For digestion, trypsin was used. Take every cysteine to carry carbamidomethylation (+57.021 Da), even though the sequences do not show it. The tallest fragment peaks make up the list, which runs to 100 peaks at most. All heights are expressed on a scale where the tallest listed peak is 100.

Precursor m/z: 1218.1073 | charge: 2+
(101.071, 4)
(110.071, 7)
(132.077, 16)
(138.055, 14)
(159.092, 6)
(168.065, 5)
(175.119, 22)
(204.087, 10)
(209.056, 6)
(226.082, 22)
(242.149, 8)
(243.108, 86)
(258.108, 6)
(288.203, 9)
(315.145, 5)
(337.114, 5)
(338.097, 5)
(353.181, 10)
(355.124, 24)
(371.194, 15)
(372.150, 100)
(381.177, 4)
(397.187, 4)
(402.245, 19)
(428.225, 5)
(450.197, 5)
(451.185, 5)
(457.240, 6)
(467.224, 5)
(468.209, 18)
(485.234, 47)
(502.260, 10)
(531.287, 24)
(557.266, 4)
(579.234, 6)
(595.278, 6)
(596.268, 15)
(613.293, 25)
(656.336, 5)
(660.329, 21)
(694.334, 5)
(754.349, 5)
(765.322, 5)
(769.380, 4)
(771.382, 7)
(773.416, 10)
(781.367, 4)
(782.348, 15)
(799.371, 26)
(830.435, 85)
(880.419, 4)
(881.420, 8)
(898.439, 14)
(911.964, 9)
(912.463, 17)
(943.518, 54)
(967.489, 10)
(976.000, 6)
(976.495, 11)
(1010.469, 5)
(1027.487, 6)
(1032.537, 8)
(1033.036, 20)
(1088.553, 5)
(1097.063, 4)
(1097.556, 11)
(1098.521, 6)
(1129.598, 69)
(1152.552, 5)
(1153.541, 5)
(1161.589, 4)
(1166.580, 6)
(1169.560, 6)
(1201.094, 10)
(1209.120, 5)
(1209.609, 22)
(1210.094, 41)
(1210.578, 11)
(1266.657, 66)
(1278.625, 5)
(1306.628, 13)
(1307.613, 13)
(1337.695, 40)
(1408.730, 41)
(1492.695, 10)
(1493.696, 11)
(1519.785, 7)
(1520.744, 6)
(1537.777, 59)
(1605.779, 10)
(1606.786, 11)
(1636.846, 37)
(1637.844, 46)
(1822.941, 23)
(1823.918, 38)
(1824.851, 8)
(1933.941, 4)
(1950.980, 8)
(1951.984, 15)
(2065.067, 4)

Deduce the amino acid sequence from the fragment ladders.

The precursor ion (m/z 1218.1073, charge 2+) has a neutral mass of 2434.200 Da.

The y series goes from the C-terminus, and its starting value is water plus a proton (19.018):
y1 175.119: +156.101 = R
y2 288.203: +113.084 = L/I
y3 402.245: +114.042 = N
y4 531.287: +129.042 = E
y5 660.329: +129.042 = E
y6 773.416: +113.087 = L/I
y7 830.435: +57.019 = G
y8 943.518: +113.083 = L/I
y9 1129.598: +186.080 = W
y10 1266.657: +137.059 = H
y11 1337.695: +71.038 = A
y12 1408.730: +71.035 = A
y13 1537.777: +129.047 = E
y14 1636.846: +99.069 = V
y16 1950.980: +314.134 = a gap that may be Q + W (this step gives no order)
Remaining mass between the last y ion and MH+: 484.23 = an open gap

Beginning at a proton (1.007), read the b ions from the N-terminus:
b2 243.108: +242.101 = a gap that may be N + Q (this step gives no order)
b3 372.150: +129.042 = E
b4 485.234: +113.084 = L/I
b5 613.293: +128.059 = Q
b6 799.371: +186.078 = W
b7 898.439: +99.068 = V
b8 1027.487: +129.048 = E
b9 1098.521: +71.034 = A
b10 1169.560: +71.039 = A
b12 1492.695: +323.135 = a gap that may be H + W (this step gives no order)
b13 1605.779: +113.084 = L/I

These singly charged ions give only part of the sequence: (242.101 Da)ELQWVEAAHWLGLEENLR. Mass does not tell L from I, so L stands for either.

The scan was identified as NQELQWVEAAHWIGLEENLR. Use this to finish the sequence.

The gap of 242.101 is NQ, calculated 242.102.
Whole peptide: calculated 2434.203 Da, measured 2434.200.

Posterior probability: 0.99
What each peak is: 175.12 [y1] | 288.20 [y2] | 402.25 [y3] | 531.29 [y4] | 660.33 [y5] | 773.42 [y6] | 830.44 [y7] | 943.52 [y8] | 1129.60 [y9] | 1266.66 [y10] | 1337.70 [y11] | 1408.73 [y12] | 1537.78 [y13] | 1636.85 [y14] | 911.96 [y15^2] | 1950.98 [y16] | 976.00 [y16^2] | 1032.54 [y17^2] | 1097.06 [y18^2] | 243.11 [b2] | 372.15 [b3] | 485.23 [b4] | 613.29 [b5] | 799.37 [b6] | 898.44 [b7] | 1027.49 [b8] | 1098.52 [b9] | 1169.56 [b10] | 1492.70 [b12] | 1605.78 [b13] | 1520.74 [y13-17] | 1933.94 [y16-17] | 967.49 [y16-17^2] | 226.08 [b2-17] | 355.12 [b3-17] | 467.22 [b4-18] | 468.21 [b4-17] | 595.28 [b5-18] | 596.27 [b5-17] | 781.37 [b6-18] | 782.35 [b6-17] | 881.42 [b7-17] | 457.24 [a4] | 771.38 [a6] | 242.15 [internal-LQ] | 258.11 [internal-QE] | 315.15 [internal-QW] | 353.18 [internal-QEL-18] | 371.19 [internal-QEL] | 428.23 [internal-LQW] | 101.07 [immonium Q] | 110.07 [immonium H] | 159.09 [immonium W] | 912.46 [y15^2 13C] | 976.50 [y16^2 13C] | 1033.04 [y17^2 13C] | 1493.70 [b12 13C] | 1606.79 [b13 13C] | 1637.84 [y14 13C] | 1951.98 [y16 13C]